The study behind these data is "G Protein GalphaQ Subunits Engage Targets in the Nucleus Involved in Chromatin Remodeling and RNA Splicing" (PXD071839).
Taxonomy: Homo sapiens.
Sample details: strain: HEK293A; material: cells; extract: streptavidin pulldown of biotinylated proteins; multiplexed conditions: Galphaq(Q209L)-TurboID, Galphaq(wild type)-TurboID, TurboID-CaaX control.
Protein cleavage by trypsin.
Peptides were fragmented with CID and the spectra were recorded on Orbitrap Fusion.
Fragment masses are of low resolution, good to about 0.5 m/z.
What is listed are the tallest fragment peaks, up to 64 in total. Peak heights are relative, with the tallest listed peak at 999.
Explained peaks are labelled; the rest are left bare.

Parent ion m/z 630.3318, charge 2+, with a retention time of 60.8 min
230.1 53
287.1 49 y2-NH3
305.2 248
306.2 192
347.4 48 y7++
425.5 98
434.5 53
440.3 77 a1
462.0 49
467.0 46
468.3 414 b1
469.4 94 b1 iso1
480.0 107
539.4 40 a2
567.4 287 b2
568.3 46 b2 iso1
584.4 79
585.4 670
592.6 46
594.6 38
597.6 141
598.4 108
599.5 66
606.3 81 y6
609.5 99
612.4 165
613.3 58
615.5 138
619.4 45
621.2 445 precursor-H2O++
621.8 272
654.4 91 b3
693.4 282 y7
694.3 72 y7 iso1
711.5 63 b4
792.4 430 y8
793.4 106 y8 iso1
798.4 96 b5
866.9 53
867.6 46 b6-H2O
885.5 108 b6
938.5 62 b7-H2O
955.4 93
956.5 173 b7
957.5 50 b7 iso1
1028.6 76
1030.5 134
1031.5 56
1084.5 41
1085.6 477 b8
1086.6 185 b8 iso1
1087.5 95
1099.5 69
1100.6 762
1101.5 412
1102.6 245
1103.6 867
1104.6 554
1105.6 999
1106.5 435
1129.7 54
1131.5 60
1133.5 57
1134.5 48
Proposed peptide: [TMTpro]-YVSGSSAER [99%]
Chemical formula: C47[13C]7H87N13[15N]2O19
Explained intensity: 33%
Protein's organism: Homo sapiens